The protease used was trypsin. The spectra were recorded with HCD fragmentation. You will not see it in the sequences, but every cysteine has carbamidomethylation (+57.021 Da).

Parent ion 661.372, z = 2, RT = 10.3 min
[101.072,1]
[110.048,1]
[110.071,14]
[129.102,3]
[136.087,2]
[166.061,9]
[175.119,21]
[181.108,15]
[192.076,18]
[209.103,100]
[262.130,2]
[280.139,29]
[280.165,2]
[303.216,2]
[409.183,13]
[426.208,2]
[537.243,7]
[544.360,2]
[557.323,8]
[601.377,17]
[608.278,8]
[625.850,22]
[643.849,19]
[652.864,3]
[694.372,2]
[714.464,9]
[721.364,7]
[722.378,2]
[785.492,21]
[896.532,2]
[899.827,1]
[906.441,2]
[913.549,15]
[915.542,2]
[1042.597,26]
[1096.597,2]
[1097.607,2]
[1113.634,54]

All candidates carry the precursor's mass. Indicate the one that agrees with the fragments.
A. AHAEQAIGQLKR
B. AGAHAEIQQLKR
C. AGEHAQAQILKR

A = AHAEQAIGQLKR.

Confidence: 0.99
Peaks accounted for:
y1 175.119
y2 303.216
y4 544.360
y5 601.377
y6 714.464
y7 785.492
y8 913.549
y9 1042.597
y10 1113.634
y10^2 557.323
y11^2 625.850
b2 209.103
b3 280.139
b4 409.183
b5 537.243
b6 608.278
b7 721.364
b9 906.441
y8-NH3 896.532
y10-NH3 1096.597
b3-H2O 262.130
a2 181.108
precursor-NH3^2 652.864
imm Q 101.072
imm H 110.071
y10-NH3+i 1097.607